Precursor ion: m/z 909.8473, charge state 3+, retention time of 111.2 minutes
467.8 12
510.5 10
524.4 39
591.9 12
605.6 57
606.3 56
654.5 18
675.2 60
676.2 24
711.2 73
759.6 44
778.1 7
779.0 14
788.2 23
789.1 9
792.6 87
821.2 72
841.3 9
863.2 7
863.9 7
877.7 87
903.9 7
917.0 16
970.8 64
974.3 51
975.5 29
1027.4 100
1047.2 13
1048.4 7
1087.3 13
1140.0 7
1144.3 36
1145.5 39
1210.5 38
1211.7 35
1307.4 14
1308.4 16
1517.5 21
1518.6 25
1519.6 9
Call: [TMT6plex]-K[TMT6plex]SPYLYPLYGLGELPQGFAR
Est. probability: 0.99
Formula: C125[13C]8H201N27[15N]2O32; Monoisotopic mass: 2726.5202 Da; Explained intensity: 78%; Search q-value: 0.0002
Annotated peaks: {"y6": 675.2, "y7": 788.2, "y9": 974.3, "y10": 1087.3, "y11": 1144.3, "y12": 1307.4, "y14": 1517.5, "y14++": 759.6, "y15++": 841.3, "b4++": 467.8, "b5++": 524.4, "b6": 1210.5, "b6++": 605.6, "b9++": 792.6, "b10++": 821.2, "b11++": 877.7, "b13++": 970.8, "b16++": 1140.0, "y12++ or b7++": 654.5, "y13++ or b8++": 711.2, "y18++ or b14++": 1027.4, "p-H2O+++": 903.9, "y6 isotope": 676.2, "y7 isotope": 789.1, "y9 isotope": 975.5}

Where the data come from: Taxonomy: Mus musculus. Proteolytic enzyme: trypsin. Ions fragmented via CID. Low-resolution MS/MS; allow 0.5 m/z on fragment masses.